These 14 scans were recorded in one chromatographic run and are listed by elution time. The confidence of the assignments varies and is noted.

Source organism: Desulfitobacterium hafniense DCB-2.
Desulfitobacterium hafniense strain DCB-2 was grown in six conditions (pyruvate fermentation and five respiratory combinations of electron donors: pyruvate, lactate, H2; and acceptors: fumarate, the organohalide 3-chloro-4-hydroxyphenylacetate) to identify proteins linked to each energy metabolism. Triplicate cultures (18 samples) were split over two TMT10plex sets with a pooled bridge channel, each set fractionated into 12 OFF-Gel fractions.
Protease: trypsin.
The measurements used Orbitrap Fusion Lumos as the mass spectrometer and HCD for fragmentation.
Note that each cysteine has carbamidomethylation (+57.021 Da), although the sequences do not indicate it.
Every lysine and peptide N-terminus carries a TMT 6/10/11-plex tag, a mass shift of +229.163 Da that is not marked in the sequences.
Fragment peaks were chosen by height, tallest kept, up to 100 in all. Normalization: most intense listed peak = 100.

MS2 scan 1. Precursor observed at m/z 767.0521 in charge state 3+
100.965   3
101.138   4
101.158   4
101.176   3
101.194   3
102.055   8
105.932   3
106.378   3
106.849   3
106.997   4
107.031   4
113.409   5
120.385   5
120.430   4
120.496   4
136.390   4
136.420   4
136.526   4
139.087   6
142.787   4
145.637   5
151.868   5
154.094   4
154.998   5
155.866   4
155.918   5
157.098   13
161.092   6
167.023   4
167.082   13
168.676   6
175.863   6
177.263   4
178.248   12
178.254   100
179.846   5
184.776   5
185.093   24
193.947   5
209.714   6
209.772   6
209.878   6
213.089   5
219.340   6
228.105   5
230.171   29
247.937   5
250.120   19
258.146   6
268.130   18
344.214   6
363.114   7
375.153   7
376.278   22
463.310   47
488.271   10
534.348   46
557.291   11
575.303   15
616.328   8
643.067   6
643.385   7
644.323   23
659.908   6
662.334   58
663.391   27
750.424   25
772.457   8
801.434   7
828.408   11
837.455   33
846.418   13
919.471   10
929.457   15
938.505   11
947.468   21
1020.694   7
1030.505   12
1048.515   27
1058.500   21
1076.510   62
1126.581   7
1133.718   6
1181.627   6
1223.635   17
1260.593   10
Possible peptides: no peptide assigned

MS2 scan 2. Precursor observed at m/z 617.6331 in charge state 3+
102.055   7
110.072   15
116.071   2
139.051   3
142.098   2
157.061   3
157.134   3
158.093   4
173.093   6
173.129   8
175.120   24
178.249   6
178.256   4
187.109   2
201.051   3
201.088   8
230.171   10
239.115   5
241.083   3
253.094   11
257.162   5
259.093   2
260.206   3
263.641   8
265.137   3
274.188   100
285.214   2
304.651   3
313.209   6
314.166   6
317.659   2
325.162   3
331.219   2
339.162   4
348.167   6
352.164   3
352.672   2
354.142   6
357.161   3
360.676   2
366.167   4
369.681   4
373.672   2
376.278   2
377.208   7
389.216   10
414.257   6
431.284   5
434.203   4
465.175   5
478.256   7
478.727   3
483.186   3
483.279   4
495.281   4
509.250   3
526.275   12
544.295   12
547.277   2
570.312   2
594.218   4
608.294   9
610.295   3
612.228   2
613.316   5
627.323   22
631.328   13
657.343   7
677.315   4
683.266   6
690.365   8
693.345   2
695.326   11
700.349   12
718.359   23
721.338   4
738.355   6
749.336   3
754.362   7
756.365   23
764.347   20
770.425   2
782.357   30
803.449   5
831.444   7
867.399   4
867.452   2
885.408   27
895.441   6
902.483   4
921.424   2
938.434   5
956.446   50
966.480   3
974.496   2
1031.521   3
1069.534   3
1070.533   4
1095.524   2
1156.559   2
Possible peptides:
1. M(+31.99)TNSSIAEETHDVR (0.85)
2. other (0.15)
Molecular formula: C71[13C]4H124N21[15N]O30S
Monoisotopic mass: 1849.8679 Da
Intensity explained: 67%
Protein match: ATP synthase gamma chain (atpG, B8FZ35)
Annotated peaks:
102.055 → immonium E
110.072 → immonium H
158.093 → y_1-NH3
173.093 → internal-AE-CO
175.120 → y_1
201.088 → internal-AE
230.171 → whole tag
239.115 → internal-TH
241.083 → internal-EE-H2O
253.094 → internal-HD
257.162 → y_2-NH3
259.093 → internal-EE
263.641 → y_4++
274.188 → y_2
314.166 → y_5++
352.164 → internal-HDV
354.142 → internal-THD
369.681 → y_6-H2O++
389.216 → y_3
434.203 → y_7-H2O++
478.727 → y_8++
483.186 → internal-ETHD
509.250 → y_4-NH3
526.275 → y_4
608.294 → b_3
610.295 → y_5-NH3
627.323 → y_5
677.315 → b_4-H2O
695.326 → b_4
721.338 → y_13-NH3++
738.355 → y_6-H2O
754.362 → a_5
756.365 → y_6
764.347 → b_5-H2O
782.357 → b_5
867.399 → y_7-H2O
867.452 → a_6
885.408 → y_7
895.441 → b_6
938.434 → y_8-H2O
956.446 → y_8
966.480 → b_7
1069.534 → y_9
1070.533 → y_9 13C
1095.524 → b_8
1156.559 → y_10

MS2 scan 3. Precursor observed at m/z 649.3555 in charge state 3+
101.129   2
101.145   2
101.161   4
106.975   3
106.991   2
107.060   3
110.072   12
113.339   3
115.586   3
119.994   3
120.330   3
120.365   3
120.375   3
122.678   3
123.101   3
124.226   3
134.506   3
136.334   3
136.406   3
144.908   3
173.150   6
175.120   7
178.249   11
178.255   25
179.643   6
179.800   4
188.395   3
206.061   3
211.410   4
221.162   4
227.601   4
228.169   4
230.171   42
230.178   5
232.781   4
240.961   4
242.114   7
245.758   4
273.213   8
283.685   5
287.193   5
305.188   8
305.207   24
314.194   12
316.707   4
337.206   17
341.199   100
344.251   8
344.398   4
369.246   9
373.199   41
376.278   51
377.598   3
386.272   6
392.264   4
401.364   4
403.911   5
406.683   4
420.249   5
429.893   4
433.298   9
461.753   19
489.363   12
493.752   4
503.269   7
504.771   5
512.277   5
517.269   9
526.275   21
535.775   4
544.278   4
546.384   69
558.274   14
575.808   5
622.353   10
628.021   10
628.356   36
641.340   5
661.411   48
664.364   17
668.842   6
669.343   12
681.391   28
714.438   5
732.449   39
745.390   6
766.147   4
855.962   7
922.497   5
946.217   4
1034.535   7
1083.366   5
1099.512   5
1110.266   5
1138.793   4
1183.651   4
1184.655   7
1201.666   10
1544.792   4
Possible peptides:
1. RPM(+15.99)DP(+15.99)QEVADGLK (0.65)
2. RP(+15.99)MDP(+15.99)QEVADGLK (0.05)
3. other (0.30)
Positional isomers that this scan does not fully resolve.
Annotated peaks (top candidate):
230.171 → whole tag
373.199 → b_4++
376.278 → y_1
386.272 → b_1
489.363 → y_2
493.752 → b_6++
546.384 → y_3
558.274 → b_7++
628.021 → prec-CH4SO+++
661.411 → y_4
681.391 → b_4-CH4SO
714.438 → y_5-H2O
732.449 → y_5
745.390 → b_4
922.497 → b_6-CH4SO
1183.651 → y_9-H2O
1201.666 → y_9

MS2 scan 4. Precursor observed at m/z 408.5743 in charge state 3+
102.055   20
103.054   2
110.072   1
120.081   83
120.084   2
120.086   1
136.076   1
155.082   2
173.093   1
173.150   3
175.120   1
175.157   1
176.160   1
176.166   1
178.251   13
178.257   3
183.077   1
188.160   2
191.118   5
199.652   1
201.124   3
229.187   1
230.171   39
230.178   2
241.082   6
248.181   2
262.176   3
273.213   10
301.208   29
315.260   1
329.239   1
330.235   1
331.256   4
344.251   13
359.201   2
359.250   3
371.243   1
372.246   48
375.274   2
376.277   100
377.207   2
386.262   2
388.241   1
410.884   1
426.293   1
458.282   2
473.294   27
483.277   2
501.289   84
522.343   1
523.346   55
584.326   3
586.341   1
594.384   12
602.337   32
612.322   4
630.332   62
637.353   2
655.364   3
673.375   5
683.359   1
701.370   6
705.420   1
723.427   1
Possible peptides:
1. AAEEAFK (0.99)
Molecular formula: C50[13C]8H92N10[15N]2O16
Monoisotopic mass: 1222.6963 Da
Intensity explained: 88%
Protein match: Major membrane immunogen, membrane-anchored lipoprotein (Dhaf_1503, B8FP30)
Annotated peaks:
102.055 → immonium E
120.081 → immonium F
230.171 → whole tag
262.176 → y_2++
273.213 → a_1
301.208 → b_1
344.251 → a_2
359.250 → y_1-NH3
372.246 → b_2
376.277 → y_1
473.294 → a_3
483.277 → b_3-H2O
501.289 → b_3
523.346 → y_2
594.384 → y_3
602.337 → a_4
612.322 → b_4-H2O
630.332 → b_4
673.375 → a_5
683.359 → b_5-H2O
701.370 → b_5
705.420 → y_4-H2O
723.427 → y_4

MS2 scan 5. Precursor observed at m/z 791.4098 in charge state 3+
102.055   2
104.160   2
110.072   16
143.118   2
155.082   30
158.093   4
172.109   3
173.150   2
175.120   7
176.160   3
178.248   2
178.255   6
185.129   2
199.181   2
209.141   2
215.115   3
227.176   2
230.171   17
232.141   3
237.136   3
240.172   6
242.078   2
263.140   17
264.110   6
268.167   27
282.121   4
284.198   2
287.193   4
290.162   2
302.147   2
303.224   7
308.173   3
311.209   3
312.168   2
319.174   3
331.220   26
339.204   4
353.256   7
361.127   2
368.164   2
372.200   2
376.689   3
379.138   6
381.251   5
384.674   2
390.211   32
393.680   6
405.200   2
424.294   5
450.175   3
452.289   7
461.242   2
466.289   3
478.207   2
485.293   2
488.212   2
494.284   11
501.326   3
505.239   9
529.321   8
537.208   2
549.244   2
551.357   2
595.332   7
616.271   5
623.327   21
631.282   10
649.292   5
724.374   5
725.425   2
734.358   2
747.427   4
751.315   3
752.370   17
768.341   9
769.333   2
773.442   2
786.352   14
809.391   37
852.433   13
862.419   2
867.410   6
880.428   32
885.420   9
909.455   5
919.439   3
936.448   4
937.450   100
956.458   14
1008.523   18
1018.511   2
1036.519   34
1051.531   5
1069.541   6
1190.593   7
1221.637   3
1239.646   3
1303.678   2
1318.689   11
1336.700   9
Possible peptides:
1. TYEEGAGVPGLIAVH(+15.99)QDASGR (0.50)
2. other (0.50)
Annotated peaks:
102.055 → immonium E
110.072 → immonium H
155.082 → internal-PG
158.093 → y_1-NH3
175.120 → y_1
185.129 → internal-IA
199.181 → internal-LI-CO
215.115 → y_2-NH3
227.176 → internal-LI
230.171 → whole tag
232.141 → y_2
268.167 → internal-PGL
282.121 → internal-H(+15.99)Q
284.198 → internal-GLI
302.147 → y_3-NH3
303.224 → a_1
319.174 → y_3
331.220 → b_1
372.200 → y_4-H2O
381.251 → internal-PGLI
384.674 → y_7-H2O++
390.211 → y_4
393.680 → y_7++
452.289 → internal-PGLIA
466.289 → a_2
488.212 → y_5-NH3
494.284 → b_2
505.239 → y_5
551.357 → internal-PGLIAV
595.332 → a_3
616.271 → y_6-NH3
623.327 → b_3
724.374 → a_4
734.358 → b_4-H2O
752.370 → b_4
768.341 → y_7-H2O
786.352 → y_7
809.391 → b_5
852.433 → a_6
862.419 → b_6-H2O
867.410 → y_8-H2O
880.428 → b_6
885.420 → y_8
909.455 → a_7
919.439 → b_7-H2O
937.450 → b_7
956.458 → y_9
1008.523 → a_8
1018.511 → b_8-H2O
1036.519 → b_8
1051.531 → y_10-H2O
1069.541 → y_10
1190.593 → b_10
1221.637 → y_12-H2O
1239.646 → y_12
1303.678 → b_11
1318.689 → y_13-H2O
1336.700 → y_13

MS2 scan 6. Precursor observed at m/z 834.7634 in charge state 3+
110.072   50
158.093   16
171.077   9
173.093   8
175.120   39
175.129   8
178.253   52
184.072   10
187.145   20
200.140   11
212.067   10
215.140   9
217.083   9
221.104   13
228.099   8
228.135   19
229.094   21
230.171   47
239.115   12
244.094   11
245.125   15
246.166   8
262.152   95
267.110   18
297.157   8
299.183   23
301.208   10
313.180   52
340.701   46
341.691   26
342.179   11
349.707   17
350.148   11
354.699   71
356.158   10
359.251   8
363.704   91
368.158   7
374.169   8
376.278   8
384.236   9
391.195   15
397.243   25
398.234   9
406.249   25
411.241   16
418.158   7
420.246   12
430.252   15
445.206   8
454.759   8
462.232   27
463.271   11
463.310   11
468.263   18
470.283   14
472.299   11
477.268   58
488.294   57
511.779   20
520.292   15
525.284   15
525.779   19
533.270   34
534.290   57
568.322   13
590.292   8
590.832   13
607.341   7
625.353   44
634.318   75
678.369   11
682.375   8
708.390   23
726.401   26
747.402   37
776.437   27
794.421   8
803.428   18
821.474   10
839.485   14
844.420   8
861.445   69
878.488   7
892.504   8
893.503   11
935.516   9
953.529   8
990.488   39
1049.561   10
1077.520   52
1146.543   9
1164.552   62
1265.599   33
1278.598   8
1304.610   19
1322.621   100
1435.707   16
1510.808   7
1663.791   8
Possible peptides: no confident match

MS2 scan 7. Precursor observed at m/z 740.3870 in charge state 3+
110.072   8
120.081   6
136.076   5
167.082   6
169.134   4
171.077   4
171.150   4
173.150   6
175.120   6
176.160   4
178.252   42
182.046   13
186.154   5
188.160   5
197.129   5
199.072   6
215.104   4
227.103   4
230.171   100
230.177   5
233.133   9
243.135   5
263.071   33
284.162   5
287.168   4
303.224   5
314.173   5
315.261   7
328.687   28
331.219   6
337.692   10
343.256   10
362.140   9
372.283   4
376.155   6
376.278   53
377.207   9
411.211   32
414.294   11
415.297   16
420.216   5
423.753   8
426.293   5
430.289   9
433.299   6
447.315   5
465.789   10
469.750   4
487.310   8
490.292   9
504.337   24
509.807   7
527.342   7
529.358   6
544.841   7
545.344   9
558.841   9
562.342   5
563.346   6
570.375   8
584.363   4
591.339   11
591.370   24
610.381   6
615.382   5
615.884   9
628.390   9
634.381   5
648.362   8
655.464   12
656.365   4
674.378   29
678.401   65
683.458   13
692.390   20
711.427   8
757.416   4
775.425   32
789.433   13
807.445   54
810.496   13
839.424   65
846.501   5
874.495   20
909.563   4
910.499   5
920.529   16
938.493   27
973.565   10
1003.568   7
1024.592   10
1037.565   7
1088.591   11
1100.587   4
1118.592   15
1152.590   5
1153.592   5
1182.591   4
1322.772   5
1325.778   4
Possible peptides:
1. M(+31.99)ITTMVVDM(+15.99)IESSQK (0.65)
2. MITTM(+31.99)VVDM(+15.99)IESSQK (0.25)
Positional isomers that this scan does not fully resolve.
Protein match: Deoxyguanosinetriphosphate triphosphohydrolase (Dhaf_4219, B8FTY4)
Annotated peaks (top candidate):
230.171 → whole tag
314.173 → internal-VVD
362.140 → internal-VDM(+15.99)
376.155 → internal-DM(+15.99)I
376.278 → y_1
487.310 → y_2-NH3
504.337 → y_2
591.370 → y_3
678.401 → y_4
789.433 → y_5-H2O
807.445 → y_5
839.424 → b_5
910.499 → a_6
920.529 → y_6
938.493 → b_6
1003.568 → y_7-CH4SO
1037.565 → b_7
1118.592 → y_8-CH4SO
1152.590 → b_8
1153.592 → b_8 13C
1182.591 → y_8

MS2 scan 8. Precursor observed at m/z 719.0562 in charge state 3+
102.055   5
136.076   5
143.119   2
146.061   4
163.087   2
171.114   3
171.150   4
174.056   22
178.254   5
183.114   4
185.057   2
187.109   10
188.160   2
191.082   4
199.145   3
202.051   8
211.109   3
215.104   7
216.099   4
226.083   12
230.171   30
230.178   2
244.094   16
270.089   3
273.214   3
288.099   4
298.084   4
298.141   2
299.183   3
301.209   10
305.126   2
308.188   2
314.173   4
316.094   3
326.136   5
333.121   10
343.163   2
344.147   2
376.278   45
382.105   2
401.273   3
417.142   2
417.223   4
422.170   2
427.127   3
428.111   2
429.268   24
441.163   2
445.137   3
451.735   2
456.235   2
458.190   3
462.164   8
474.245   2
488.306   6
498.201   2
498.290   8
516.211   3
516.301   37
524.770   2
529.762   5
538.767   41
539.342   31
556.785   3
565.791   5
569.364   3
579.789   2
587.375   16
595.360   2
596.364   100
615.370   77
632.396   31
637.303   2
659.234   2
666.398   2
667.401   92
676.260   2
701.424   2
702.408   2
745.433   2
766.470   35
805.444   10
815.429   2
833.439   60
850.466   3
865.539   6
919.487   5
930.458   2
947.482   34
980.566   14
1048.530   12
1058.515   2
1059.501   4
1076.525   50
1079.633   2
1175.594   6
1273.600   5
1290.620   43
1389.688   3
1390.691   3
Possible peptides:
1. AQSVW(+31.99)NEVDVVAGYK (0.90)
Molecular formula: C91[13C]8H153N21[15N]2O30
Monoisotopic mass: 2154.1363 Da
Intensity explained: 80%
Protein match: Precorrin-3B C17-methyltransferase (Dhaf_1300, B8G238)
Annotated peaks:
102.055 → immonium E
136.076 → immonium Y
143.119 → internal-VA-CO
171.114 → internal-VA
171.150 → internal-VV-CO
187.109 → internal-SV
199.145 → internal-VV
215.104 → internal-VD
216.099 → internal-QS
226.083 → internal-NE-H2O
230.171 → whole tag
244.094 → internal-NE
273.214 → a_1
301.209 → b_1
305.126 → internal-W(+31.99)N-CO
314.173 → internal-VDV
326.136 → internal-EVD-H2O
333.121 → internal-W(+31.99)N
343.163 → internal-NEV
344.147 → internal-EVD
376.278 → y_1
401.273 → a_2
429.268 → b_2
458.190 → internal-NEVD
462.164 → internal-W(+31.99)NE
488.306 → a_3
498.290 → b_3-H2O
516.301 → b_3
539.342 → y_2
587.375 → a_4
596.364 → y_3
615.370 → b_4
667.401 → y_4
766.470 → y_5
805.444 → a_5
815.429 → b_5-H2O
833.439 → b_5
865.539 → y_6
919.487 → a_6
930.458 → b_6-NH3
947.482 → b_6
980.566 → y_7
1048.530 → a_7
1058.515 → b_7-H2O
1059.501 → b_7-NH3
1076.525 → b_7
1079.633 → y_8
1175.594 → b_8
1273.600 → b_9-NH3
1290.620 → b_9
1389.688 → b_10
1390.691 → b_10 13C

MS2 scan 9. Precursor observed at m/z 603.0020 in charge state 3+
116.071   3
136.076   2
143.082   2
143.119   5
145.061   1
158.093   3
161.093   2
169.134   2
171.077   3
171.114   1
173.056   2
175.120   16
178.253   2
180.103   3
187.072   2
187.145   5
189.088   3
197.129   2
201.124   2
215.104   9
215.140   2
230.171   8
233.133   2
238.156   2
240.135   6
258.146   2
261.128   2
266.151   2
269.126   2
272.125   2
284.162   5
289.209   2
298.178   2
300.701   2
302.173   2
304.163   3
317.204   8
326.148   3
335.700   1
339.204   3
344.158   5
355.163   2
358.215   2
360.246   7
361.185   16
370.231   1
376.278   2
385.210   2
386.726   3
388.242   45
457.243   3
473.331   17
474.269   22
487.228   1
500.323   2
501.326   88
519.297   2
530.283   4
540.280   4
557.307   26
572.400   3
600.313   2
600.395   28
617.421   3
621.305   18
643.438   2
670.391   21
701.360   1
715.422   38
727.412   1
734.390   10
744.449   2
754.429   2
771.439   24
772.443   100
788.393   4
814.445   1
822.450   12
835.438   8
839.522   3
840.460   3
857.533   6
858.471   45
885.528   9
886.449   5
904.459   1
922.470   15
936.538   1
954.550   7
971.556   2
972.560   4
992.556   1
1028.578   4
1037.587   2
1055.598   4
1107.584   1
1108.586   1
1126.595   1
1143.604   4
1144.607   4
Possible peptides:
1. SAIVDGLSTLM(+15.99)LGER (0.99)
Molecular formula: C74[13C]4H136N19[15N]O26S
Monoisotopic mass: 1805.9760 Da
Intensity explained: 87%
Protein match: Glyceraldehyde-3-phosphate dehydrogenase (Dhaf_2756, B8FWG9)
Annotated peaks:
143.119 → internal-GL-CO
145.061 → internal-DG-CO
158.093 → y_1-NH3
161.093 → internal-ST-CO
171.077 → internal-ST-H2O
171.114 → internal-GL
173.056 → internal-DG
175.120 → y_1
187.072 → internal-GE
187.145 → internal-TL-CO
189.088 → internal-ST
197.129 → internal-TL-H2O
201.124 → internal-LS
215.104 → internal-VD
215.140 → internal-TL
230.171 → whole tag
233.133 → internal-LM(+15.99)-CO
240.135 → internal-GLS-H2O
258.146 → internal-GLS
261.128 → internal-LM(+15.99)
272.125 → internal-VDG
284.162 → internal-LST-H2O
289.209 → a_1
302.173 → internal-LST
304.163 → y_2
317.204 → b_1
344.158 → y_3-NH3
360.246 → a_2
361.185 → y_3
370.231 → b_2-H2O
385.210 → internal-IVDG
388.242 → b_2
457.243 → y_4-NH3
473.331 → a_3
474.269 → y_4
501.326 → b_3
557.307 → y_5-CH4SO
572.400 → a_4
600.395 → b_4
621.305 → y_5
670.391 → y_6-CH4SO
715.422 → b_5
734.390 → y_6
744.449 → a_6
754.429 → b_6-H2O
771.439 → y_7-CH4SO
772.443 → b_6
835.438 → y_7
857.533 → a_7
858.471 → y_8-CH4SO
885.528 → b_7
904.459 → y_8-H2O
922.470 → y_8
954.550 → b_8-H2O
971.556 → y_9-CH4SO
972.560 → b_8
1028.578 → y_10-CH4SO
1055.598 → b_9-H2O
1143.604 → y_11-CH4SO
1144.607 → y_11-CH4SO 13C

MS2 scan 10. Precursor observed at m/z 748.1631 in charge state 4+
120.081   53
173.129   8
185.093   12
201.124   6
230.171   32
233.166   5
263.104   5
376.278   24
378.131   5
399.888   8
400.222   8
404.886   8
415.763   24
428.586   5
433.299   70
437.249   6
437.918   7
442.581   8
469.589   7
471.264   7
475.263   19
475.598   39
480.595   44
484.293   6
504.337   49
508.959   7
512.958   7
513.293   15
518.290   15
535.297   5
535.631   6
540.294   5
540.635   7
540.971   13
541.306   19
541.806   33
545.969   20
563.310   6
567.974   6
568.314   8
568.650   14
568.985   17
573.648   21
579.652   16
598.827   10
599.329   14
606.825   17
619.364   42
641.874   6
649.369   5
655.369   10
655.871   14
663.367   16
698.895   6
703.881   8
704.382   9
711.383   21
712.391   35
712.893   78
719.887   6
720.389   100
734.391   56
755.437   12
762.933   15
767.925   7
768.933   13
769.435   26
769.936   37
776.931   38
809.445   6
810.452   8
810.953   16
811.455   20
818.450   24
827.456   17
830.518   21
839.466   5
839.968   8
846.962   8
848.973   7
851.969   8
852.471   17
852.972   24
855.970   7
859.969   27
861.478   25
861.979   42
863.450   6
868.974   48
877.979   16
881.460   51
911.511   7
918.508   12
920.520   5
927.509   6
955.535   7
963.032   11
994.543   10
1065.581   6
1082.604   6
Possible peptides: unknown

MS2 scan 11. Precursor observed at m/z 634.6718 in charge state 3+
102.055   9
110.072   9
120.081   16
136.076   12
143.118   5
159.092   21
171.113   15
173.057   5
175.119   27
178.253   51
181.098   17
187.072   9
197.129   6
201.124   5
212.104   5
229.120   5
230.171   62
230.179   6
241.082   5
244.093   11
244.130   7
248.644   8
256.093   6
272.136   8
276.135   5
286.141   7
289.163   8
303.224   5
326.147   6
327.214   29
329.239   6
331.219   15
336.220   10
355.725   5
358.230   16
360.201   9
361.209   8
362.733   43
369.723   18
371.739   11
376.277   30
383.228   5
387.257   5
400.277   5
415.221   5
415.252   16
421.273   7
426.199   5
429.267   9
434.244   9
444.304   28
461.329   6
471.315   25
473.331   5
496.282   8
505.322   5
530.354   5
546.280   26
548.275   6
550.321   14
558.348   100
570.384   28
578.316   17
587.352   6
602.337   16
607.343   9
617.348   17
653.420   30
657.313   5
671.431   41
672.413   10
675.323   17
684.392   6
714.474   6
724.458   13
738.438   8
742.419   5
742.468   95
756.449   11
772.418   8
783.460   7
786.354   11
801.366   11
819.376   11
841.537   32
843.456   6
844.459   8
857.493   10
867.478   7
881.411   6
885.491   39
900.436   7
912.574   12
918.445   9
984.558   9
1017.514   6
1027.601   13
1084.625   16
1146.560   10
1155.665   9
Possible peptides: no confident match

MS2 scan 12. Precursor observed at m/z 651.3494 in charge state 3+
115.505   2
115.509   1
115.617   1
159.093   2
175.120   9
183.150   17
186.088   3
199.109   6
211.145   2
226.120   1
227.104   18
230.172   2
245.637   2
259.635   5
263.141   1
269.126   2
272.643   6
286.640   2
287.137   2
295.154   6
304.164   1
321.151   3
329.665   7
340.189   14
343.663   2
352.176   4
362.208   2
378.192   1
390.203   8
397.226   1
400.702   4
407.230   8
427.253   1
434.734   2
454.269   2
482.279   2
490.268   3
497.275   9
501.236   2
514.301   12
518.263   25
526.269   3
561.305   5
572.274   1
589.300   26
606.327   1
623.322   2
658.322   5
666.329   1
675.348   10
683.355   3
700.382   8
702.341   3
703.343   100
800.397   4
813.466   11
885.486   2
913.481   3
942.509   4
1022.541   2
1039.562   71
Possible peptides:
1. CQANPIPEIWPIER (0.99)
Molecular formula: C85[13C]4H139N22[15N]O24S
Monoisotopic mass: 1951.0189 Da
Intensity explained: 84%
Protein match: Malate dehydrogenase (Oxaloacetate-decarboxylating) (NADP(+)) (Dhaf_3085, B8G047)
Annotated peaks:
159.093 → immonium W
175.120 → y_1
183.150 → internal-PI-CO
186.088 → internal-AN
199.109 → internal-PE-CO
211.145 → internal-PI
227.104 → internal-PE
230.172 → whole tag
287.137 → y_2-NH3
304.164 → y_2
340.189 → internal-IPE
362.208 → a_1
390.203 → b_1
397.226 → internal-IWP
490.268 → a_2
497.275 → y_4-NH3
501.236 → b_2-NH3
514.301 → y_4
518.263 → b_2
526.269 → internal-PEIW
561.305 → a_3
572.274 → b_3-NH3
589.300 → b_3
623.322 → internal-PEIWP
675.348 → a_4
683.355 → y_5-NH3
700.382 → y_5
703.343 → b_4
800.397 → b_5
813.466 → y_6
885.486 → a_6
913.481 → b_6
942.509 → y_7
1022.541 → y_8-NH3
1039.562 → y_8

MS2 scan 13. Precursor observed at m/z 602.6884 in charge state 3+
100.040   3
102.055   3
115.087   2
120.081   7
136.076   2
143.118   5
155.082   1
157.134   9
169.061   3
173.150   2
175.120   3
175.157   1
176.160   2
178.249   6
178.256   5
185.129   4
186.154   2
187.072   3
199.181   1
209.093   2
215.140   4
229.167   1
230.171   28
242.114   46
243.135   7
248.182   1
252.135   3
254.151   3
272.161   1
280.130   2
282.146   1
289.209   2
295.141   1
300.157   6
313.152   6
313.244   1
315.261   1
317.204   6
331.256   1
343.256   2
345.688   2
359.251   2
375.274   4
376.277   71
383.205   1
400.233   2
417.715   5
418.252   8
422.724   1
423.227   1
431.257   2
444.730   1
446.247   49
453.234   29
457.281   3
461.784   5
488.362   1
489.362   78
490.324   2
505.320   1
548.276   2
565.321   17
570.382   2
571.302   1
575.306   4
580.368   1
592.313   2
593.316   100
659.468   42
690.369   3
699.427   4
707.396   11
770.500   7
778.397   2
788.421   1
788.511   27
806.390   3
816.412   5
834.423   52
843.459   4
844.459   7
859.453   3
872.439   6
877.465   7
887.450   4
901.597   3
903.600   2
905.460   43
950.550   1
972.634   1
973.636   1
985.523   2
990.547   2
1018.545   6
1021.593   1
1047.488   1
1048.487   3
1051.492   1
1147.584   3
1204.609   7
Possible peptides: no confident match

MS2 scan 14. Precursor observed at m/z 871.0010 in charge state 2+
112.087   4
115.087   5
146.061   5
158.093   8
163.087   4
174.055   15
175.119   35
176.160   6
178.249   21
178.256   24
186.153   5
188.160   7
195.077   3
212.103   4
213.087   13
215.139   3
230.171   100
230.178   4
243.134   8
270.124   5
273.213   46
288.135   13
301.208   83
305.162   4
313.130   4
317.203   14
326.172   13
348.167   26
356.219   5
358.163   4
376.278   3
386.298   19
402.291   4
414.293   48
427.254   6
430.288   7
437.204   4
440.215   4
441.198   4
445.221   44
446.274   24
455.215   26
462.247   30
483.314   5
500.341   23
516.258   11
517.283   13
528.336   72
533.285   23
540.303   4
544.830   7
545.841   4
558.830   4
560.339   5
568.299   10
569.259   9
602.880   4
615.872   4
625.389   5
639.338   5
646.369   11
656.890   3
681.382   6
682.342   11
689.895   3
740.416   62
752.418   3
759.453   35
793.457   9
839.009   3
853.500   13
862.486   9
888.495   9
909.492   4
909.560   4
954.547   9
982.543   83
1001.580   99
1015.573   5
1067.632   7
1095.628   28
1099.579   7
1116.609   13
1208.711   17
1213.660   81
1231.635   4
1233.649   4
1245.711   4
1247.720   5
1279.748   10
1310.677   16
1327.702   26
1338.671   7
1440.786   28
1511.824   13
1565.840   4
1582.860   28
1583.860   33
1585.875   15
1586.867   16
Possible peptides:
1. ALNPDLEIIAPW(+3.99)R (0.90)
Molecular formula: C77[13C]4H130N19[15N]O22
Monoisotopic mass: 1739.9773 Da
Intensity explained: 75%
Protein match: Argininosuccinate synthase (argG, B8FWX2)
Annotated peaks:
112.087 → immonium R-NH3
158.093 → y_1-NH3
175.119 → y_1
212.103 → internal-NP
213.087 → internal-PD
215.139 → internal-LE-CO
230.171 → whole tag
243.134 → internal-LE
273.213 → a_1
288.135 → internal-PW(+3.99)
301.208 → b_1
326.172 → internal-PDL
348.167 → y_2-NH3
356.219 → internal-LEI
358.163 → internal-DLE
386.298 → a_2
414.293 → b_2
427.254 → internal-EIIA
440.215 → internal-LNPD
445.221 → y_3-NH3
455.215 → internal-PDLE
462.247 → y_3
500.341 → a_3
516.258 → y_4-NH3
528.336 → b_3
533.285 → y_4
568.299 → internal-PDLEI
625.389 → b_4
646.369 → y_5
681.382 → internal-PDLEII
740.416 → b_5
759.453 → y_6
853.500 → b_6
862.486 → prec-NH3++
888.495 → y_7
954.547 → a_7
982.543 → b_7
1001.580 → y_8
1067.632 → a_8
1095.628 → b_8
1099.579 → y_9-NH3
1116.609 → y_9
1208.711 → b_9
1213.660 → y_10
1279.748 → b_10
1310.677 → y_11-NH3
1327.702 → y_11
1440.786 → y_12